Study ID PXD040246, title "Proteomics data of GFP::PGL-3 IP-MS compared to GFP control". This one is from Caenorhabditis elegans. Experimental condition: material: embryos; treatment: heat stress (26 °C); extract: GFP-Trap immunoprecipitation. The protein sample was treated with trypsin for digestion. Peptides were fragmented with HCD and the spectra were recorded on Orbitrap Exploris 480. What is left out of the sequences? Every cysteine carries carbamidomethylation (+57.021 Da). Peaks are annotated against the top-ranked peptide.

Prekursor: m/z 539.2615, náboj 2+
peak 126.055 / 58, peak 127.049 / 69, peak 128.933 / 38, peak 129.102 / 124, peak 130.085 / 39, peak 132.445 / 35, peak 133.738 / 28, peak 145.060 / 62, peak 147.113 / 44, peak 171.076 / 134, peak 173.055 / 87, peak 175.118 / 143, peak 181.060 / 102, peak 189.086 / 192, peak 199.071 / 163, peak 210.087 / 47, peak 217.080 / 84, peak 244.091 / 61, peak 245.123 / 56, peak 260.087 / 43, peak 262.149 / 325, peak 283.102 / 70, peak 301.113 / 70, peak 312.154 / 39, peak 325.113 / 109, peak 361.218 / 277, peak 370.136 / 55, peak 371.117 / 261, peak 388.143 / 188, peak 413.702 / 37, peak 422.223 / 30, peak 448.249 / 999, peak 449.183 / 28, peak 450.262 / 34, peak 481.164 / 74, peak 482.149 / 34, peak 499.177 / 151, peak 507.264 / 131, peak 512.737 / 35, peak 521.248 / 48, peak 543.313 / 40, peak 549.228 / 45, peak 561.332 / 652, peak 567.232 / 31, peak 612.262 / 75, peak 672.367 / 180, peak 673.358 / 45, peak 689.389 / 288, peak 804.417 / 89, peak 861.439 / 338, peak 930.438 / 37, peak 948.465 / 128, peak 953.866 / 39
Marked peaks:
mz,ion
127.05,int(SG-18)
145.06,int(SG)
173.06,int(GD)
175.12,y1
189.09,a2
199.07,b2-18
217.08,b2
244.09,int(DQ)
245.12,y2-17
260.09,int(SGD)
262.15,y2
301.11,int(GDQ)
361.22,y3
371.12,b4-18
388.14,int(SGDQ)
448.25,y4
499.18,b5-18
561.33,y5
612.26,b6-18
672.37,y6-17
689.39,y6
804.42,y7
861.44,y8
948.47,y9
Peptide matches:
1. ESGDQLSVSR	very high
Mods: none
Elemental formula: C42H72N14O19
Share of listed intensity explained: 76%
Bonds covered: 9 of 9
From protein: C-factor (sdz-8, P90780)
Protein's organism: Caenorhabditis elegans